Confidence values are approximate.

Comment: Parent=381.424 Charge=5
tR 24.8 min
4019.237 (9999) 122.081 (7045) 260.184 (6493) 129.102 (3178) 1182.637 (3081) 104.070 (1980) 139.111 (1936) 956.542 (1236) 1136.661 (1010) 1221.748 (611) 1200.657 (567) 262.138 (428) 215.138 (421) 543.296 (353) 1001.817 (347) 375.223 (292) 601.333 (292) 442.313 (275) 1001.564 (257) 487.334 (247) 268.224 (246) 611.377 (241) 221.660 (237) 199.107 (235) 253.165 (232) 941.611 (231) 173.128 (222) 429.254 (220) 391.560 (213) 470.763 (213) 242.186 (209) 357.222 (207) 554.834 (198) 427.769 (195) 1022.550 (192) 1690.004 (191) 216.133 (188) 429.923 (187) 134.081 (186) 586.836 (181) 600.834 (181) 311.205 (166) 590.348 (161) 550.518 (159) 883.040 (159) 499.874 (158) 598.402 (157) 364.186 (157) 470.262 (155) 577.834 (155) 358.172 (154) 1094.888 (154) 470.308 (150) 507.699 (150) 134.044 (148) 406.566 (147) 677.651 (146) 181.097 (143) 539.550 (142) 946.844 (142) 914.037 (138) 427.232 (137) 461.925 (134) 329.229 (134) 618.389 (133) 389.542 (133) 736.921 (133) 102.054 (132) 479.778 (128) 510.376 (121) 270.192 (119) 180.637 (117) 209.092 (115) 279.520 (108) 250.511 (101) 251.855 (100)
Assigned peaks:
134.044: y1
253.165: b2-NH3
262.138: y2
270.192: b2
329.229: a3
357.222: b3
375.223: y3
442.313: a4
470.308: b4
590.348: y5
598.402: b5
600.834: b10(2+)
1136.661: b10-CH4SO
1200.657: b10
Plausible peptides:
  LRSLKM(+15.99)QRNGISKLKD (0.90)
Calculated monoisotopic mass: 1902.0833 Da | Cleavages seen: 9 of 15 | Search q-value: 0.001 | Source protein: Leucine-rich repeats and immunoglobulin-like domains protein 2 (LRIG2, E1BIT3) | Protein positions: 253-268 | Taxon: Bos taurus | Neutral mass: 1902.084 Da

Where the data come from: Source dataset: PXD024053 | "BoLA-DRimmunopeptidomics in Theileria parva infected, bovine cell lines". Derived from Bos taurus. The workflow contained no protease digestion step.